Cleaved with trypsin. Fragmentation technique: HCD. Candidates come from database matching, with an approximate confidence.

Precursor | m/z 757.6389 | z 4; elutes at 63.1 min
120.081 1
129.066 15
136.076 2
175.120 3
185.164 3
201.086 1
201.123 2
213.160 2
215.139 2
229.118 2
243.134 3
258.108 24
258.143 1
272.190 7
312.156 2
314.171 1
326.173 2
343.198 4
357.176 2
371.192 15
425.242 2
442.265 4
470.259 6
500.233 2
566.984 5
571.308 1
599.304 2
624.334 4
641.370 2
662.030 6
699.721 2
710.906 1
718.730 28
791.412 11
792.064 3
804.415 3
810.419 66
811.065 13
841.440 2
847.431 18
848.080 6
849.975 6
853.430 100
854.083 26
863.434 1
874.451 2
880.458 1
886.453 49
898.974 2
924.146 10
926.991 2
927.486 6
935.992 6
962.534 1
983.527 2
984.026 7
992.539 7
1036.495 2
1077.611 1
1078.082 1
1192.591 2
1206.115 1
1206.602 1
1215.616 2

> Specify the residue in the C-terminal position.
R, that is, arginine.

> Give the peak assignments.
120.081 imm F; 129.066 b2+; 175.120 y1+; 185.164 int(LV-CO); 201.086 int(AE); 201.123 int(LS); 213.160 int(LV); 215.139 int(EL-CO); 229.118 int(VE); 243.134 int(EL); 258.108 b3+; 272.190 y4++; 314.171 int(AEL); 343.198 a4+; 371.192 b4+; 442.265 a5+; 470.259 b5+; 566.984 y14+++; 571.308 a6+; 599.304 b6+; 624.334 y16+++; 641.370 y11++; 662.030 y17+++; 699.721 y18+++; 710.906 y12-NH3++; 718.730 y19+++; 791.412 y21+++; 810.419 y22+++; 849.975 y14++; 853.430 y23+++; 886.453 y24+++; 898.974 y15-NH3++; 924.146 y25+++; 926.991 y16-H2O++; 927.486 y16-NH3++; 935.992 y16++; 983.527 y17-H2O++; 984.026 y17-NH3++; 992.539 y17++; 1206.115 y22-H2O++; 1206.602 y22-NH3++

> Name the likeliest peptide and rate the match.
GAELVEGCDGILGDNFRPTQPLSDRVIR
Probability: 0.99
Other possibilities: none

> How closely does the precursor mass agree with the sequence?
Theoretical m/z 757.6384; mass error +0.7 ppm.

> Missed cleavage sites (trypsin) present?
Yes, 1; the enzyme did not cut after R25.